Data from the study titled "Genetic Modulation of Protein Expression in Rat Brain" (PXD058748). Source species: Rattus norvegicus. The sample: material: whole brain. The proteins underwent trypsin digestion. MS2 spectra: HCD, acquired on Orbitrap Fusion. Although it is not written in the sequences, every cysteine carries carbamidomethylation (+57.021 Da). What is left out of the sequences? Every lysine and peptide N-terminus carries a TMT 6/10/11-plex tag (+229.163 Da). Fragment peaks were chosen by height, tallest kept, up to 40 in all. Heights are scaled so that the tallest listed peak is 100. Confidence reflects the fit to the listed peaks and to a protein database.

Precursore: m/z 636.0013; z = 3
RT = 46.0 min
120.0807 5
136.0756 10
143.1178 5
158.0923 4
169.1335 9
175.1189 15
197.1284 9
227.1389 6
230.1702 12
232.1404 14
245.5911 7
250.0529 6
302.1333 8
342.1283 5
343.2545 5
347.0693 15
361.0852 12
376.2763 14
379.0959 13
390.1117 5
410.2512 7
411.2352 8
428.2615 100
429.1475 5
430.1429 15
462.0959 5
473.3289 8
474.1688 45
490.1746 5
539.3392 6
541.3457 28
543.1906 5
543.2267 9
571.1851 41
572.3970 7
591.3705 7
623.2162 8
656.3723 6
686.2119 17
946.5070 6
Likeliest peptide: LFTPEEYEEYK - fairly confident, 90%
Modified residues: only the fixed ones
Chemical formula: C84[13C]8H134N14[15N]2O27
Calculated monoisotopic mass: 1904.9813 Da
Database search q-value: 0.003
Protein: Protein FAM221A (Fam221a, Q4V8D7)
Protein's organism: Rattus norvegicus
Measured neutral mass: 1904.982 Da
Ions assigned: 376.2763 is y1, 539.3392 is y2, 343.2545 is b1, 591.3705 is b3, 946.5070 is b6, 120.0807 is imm(F), 136.0756 is imm(Y), 230.1702 is intact tag